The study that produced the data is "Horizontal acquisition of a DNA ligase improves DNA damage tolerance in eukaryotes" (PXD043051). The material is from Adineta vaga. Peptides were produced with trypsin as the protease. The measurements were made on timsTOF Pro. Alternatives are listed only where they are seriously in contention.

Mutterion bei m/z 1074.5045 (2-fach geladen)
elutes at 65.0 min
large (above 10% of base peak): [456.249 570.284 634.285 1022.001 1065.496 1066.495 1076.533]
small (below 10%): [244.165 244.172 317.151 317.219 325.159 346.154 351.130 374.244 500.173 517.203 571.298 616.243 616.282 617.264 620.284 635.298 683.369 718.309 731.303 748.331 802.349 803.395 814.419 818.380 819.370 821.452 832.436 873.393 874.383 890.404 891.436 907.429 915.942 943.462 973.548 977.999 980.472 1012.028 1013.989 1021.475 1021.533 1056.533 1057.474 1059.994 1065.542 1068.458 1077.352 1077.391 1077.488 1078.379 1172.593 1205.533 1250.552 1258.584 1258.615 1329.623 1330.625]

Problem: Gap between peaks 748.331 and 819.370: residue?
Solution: Gap 71.039: alanine (A), residue mass 71.037.

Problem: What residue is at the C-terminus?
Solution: Lysine, written K.

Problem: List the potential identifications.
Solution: QATSM(ox)VNAASDIEMLNPDPK (0.99)

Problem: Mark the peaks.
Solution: 570.284 is y5+, 634.285 is b6+, 456.249 is y4+, 1065.496 is p-H2O++, 731.303 is b7-NH3+, 890.404 is b9+, 943.462 is y8+, 819.370 is b8+, 1330.625 is y12+ M+1, 517.203 is b5-H2O+, 1329.623 is y12+, 1258.584 is y11+, 748.331 is b7+, 616.282 is b6-H2O+, 814.419 is y7+, 1056.533 is y9+, 873.393 is b9-NH3+, 244.165 is y2+, 617.264 is b6-NH3+, 683.369 is y6+, 802.349 is b8-NH3+, 1205.533 is b12+